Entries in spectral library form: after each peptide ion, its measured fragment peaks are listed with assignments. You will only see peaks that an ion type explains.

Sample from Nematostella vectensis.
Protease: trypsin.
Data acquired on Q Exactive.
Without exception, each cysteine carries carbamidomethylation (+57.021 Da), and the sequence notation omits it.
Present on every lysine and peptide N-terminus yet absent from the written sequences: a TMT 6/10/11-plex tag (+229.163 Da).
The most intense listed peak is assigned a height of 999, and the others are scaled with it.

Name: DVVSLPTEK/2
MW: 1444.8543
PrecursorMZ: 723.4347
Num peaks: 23
230.17 999 tag ion
345.20 444 b1
376.27 315 y1
416.27 159 a2
444.26 357 b2
505.32 102 y2
515.34 66 a3
543.33 286 b3
602.37 32 a4
606.36 52 y3
612.35 148 b4-H2O
630.36 449 b4
703.42 824 y4
714.43 42 prec-H2O 2+
715.45 100 a5
725.44 182 b5-H2O
743.45 266 b5
816.50 124 y5
903.53 220 y6
941.55 28 b7
1002.60 132 y7
1070.59 34 b8
1101.67 83 y8
Match confidence: 99%

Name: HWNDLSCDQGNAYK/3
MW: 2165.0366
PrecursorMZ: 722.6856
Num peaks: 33
101.07 67 immonium Q
133.04 150 immonium C(cam)
136.08 49 immonium Y
158.09 34 internal-QG-CO
186.09 36 internal-QG
201.12 26 internal-LS
230.06 32 internal-SC-H2O
230.17 498 tag ion
243.11 24 internal-GNA
248.07 90 internal-SC
276.06 75 internal-CD
339.23 50 a1
363.10 53 internal-SCD
367.23 296 b1
376.27 484 y1
404.12 30 internal-CDQ
539.34 444 y2
553.31 119 b2
610.37 230 y3
667.35 175 b3
764.41 53 y5-NH3
765.35 75 b4-NH3
781.44 201 y5
782.38 999 b4
867.46 94 a5
892.47 70 y6-NH3
895.46 190 b5
909.50 26 y6
954.50 26 a6
964.48 161 b6-H2O
982.49 152 b6
1024.52 25 y7
1257.55 104 b8
Match confidence: 99%

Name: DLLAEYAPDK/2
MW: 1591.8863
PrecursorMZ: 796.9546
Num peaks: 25
136.08 146 immonium Y
230.17 939 tag ion
345.20 708 b1
376.27 999 y1
430.29 238 a2
458.28 549 b2
543.37 129 a3
571.36 582 b3
588.35 986 y3
614.41 34 a4
642.40 415 b4
659.39 390 y4
743.45 112 a5
771.44 609 b5
787.95 113 prec-H2O 2+
822.45 222 y5
906.51 108 a6
933.48 47 y6-H2O
934.51 448 b6
951.49 170 y6
1005.54 412 b7
1022.53 265 y7
1135.62 143 y8
1217.62 111 b9
1248.70 91 y9
Match confidence: 99%

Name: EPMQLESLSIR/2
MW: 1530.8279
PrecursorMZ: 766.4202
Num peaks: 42
101.07 32 immonium Q
102.05 31 immonium E
112.09 34 immonium R-NH3
158.09 72 y1-NH3
173.13 81 internal-SL-CO
175.12 444 y1
201.10 53 internal-PM-CO
201.12 66 internal-SL
229.10 45 internal-PM
230.17 683 tag ion
243.13 29 internal-LE
271.18 50 y2-NH3
288.20 46 y2
331.22 579 a1
357.16 124 internal-PMQ
358.21 67 y3-NH3
359.21 859 b1
375.23 36 y3
456.26 37 b2
470.24 36 internal-PMQL
488.32 38 y4
559.31 27 a3
575.35 234 y5
587.30 93 b3
599.28 52 internal-PMQLE
686.31 29 internal-PMQLES
687.37 28 y6-NH3
704.39 64 y6
715.36 221 b4
800.45 28 y7-NH3
817.47 90 y7
828.44 97 b5
928.50 26 y8-NH3
945.53 88 y8
957.49 136 b6
1026.51 78 b7-H2O
1044.52 103 b7
1076.57 73 y9
1155.62 51 y10-H2O
1173.62 999 y10
1226.62 55 b9-H2O
1244.64 65 b9
Match confidence: 99%

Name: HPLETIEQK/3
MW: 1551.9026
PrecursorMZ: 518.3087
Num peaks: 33
101.07 39 immonium Q
102.06 84 immonium E
110.07 85 immonium H
183.15 156 internal-PL-CO
184.12 36 b1 2+
187.14 144 internal-TI-CO
211.14 85 internal-PL
215.14 76 internal-TI
230.17 479 tag ion
243.13 40 internal-LE
326.17 33 internal-LET-H2O
339.23 122 a1
340.19 54 internal-PLE
344.18 24 internal-LET
376.27 490 y1
436.29 30 a2
441.23 40 internal-PLET
464.28 136 b2
486.32 59 y2-H2O
487.31 215 y2-NH3
504.33 422 y2
549.37 999 a3
577.36 345 b3
615.36 191 y3-H2O
633.37 614 y3
678.41 79 a4
706.41 627 b4
746.46 80 y4
779.46 26 a5
789.44 676 b5-H2O
807.45 383 b5
847.51 66 y5
976.55 40 y6
Match confidence: 99%

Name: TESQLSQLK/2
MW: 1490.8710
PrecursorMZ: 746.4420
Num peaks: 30
101.07 34 immonium Q
216.10 30 internal-SQ
230.17 999 tag ion
303.22 68 a1
331.22 178 b1
376.27 458 y1
432.26 87 a2
460.26 209 b2
489.36 219 y2
519.29 34 a3
547.29 110 b3
600.39 26 y3-NH3
617.42 132 y3
647.35 115 a4
657.34 32 b4-H2O
675.35 299 b4
704.45 340 y4
760.44 67 a5
788.43 214 b5
817.53 170 y5
857.46 31 b6-H2O
875.46 133 b6
945.59 70 y6
975.53 55 a7
985.51 79 b7-H2O
1003.52 247 b7
1032.62 186 y7
1088.61 34 a8
1116.61 196 b8
1161.66 126 y8
Match confidence: 99%